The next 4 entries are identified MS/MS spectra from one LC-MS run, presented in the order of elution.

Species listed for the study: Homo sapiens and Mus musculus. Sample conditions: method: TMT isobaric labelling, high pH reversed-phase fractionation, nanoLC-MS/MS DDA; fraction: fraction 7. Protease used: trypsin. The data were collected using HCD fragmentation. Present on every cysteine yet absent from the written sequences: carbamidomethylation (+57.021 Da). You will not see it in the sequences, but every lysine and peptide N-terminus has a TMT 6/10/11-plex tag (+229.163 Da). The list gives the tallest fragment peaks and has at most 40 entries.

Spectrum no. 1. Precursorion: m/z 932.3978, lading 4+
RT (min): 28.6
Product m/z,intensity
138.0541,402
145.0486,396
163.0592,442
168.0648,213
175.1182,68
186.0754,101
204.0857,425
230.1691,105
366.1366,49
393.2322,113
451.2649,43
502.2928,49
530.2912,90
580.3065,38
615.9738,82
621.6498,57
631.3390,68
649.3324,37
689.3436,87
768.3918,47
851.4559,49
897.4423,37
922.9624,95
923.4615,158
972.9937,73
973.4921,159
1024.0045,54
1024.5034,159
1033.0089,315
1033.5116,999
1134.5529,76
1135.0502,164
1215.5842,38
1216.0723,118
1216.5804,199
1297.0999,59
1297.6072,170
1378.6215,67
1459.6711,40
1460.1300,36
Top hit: YHTHEN(HexNAc2Hex9)GTLEIYR (fairly confident)
Assignments: 138.05 -> HexNAc fragment oxonium, 168.06 -> HexNAc-2H2O oxonium, 175.12 -> y1, 186.08 -> HexNAc-H2O oxonium, 204.09 -> HexNAc oxonium, 230.17 -> cleaved tag, 366.14 -> HexHexNAc oxonium, 393.23 -> b1, 451.26 -> y3, 502.29 -> a2, 530.29 -> b2, 580.31 -> y4, 631.34 -> b3, 768.39 -> b4, 851.46 -> y7, 897.44 -> b5, 1033.01 -> Y1^2, 1134.55 -> Y2^2, 1135.05 -> Y2^2 13C, 1215.58 -> Y3^2

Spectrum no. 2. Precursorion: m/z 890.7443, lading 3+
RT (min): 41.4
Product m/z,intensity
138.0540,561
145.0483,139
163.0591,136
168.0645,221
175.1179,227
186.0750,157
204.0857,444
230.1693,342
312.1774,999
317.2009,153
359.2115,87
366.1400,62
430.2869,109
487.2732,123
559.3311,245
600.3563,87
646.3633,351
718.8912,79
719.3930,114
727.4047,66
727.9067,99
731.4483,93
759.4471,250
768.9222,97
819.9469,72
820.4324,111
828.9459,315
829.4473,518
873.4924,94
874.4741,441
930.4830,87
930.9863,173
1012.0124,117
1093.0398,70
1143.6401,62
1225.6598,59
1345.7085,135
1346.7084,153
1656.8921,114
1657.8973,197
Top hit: EQIN(HexNAc2Hex5)ISLDHR (fairly confident)
Assignments: 138.05 -> HexNAc fragment oxonium, 168.06 -> HexNAc-2H2O oxonium, 175.12 -> y1, 186.08 -> HexNAc-H2O oxonium, 204.09 -> HexNAc oxonium, 230.17 -> cleaved tag, 312.18 -> y2, 359.21 -> b1, 366.14 -> HexHexNAc oxonium, 487.27 -> b2, 600.36 -> b3, 727.40 -> Y0^2, 727.91 -> Y0^2 13C, 828.95 -> Y1^2, 829.45 -> Y1^2 13C, 930.48 -> Y2^2, 930.99 -> Y2^2 13C, 1656.89 -> Y1, 1657.90 -> Y1 13C

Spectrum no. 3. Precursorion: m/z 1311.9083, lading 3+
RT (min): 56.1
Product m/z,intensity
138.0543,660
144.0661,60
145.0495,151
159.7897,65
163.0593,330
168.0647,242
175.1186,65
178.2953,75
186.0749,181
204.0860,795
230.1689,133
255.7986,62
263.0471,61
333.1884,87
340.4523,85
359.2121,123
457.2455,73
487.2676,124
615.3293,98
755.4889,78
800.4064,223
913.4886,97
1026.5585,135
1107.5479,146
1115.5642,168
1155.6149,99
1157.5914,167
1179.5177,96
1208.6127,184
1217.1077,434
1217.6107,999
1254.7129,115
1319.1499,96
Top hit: EQQGQLLEVGWN(HexNAc2Hex8)NTASAR at M+1 (fairly confident)
Assignments: 138.05 -> HexNAc fragment oxonium, 144.07 -> HexNAc fragment oxonium, 168.06 -> HexNAc-2H2O oxonium, 175.12 -> y1, 186.07 -> HexNAc-H2O oxonium, 204.09 -> HexNAc oxonium, 230.17 -> cleaved tag, 333.19 -> y3, 359.21 -> b1, 487.27 -> b2, 615.33 -> b3, 800.41 -> b5, 913.49 -> b6, 1026.56 -> b7, 1115.56 -> Y0^2, 1155.61 -> b8, 1217.11 -> Y1^2, 1217.61 -> Y1^2 13C

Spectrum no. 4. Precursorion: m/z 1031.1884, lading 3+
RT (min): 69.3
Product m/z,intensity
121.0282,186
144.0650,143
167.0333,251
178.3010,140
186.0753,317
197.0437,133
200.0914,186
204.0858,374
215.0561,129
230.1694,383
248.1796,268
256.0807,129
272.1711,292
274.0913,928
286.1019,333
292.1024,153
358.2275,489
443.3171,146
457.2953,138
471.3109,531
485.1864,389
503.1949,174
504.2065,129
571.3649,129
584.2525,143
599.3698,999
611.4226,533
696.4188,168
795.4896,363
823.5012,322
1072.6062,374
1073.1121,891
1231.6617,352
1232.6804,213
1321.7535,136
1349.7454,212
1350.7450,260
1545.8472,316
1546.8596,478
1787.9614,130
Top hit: QLQPVPAT(O-HexNAc1Hex1NeuAc2)QEPDIILPR (fairly confident)
Assignments: 144.07 -> HexNAc fragment oxonium, 186.08 -> HexNAc-H2O oxonium, 204.09 -> HexNAc oxonium, 230.17 -> cleaved tag, 272.17 -> y2, 274.09 -> NeuAc-H2O oxonium, 292.10 -> NeuAc oxonium, 358.23 -> b1, 443.32 -> a2, 471.31 -> b2, 599.37 -> b3, 611.42 -> y5, 696.42 -> b4, 795.49 -> b5, 823.50 -> y7, 1072.61 -> Y0^2, 1073.11 -> Y0^2 13C, 1349.75 -> y12, 1350.75 -> y12 13C, 1545.85 -> y14, 1546.86 -> y14 13C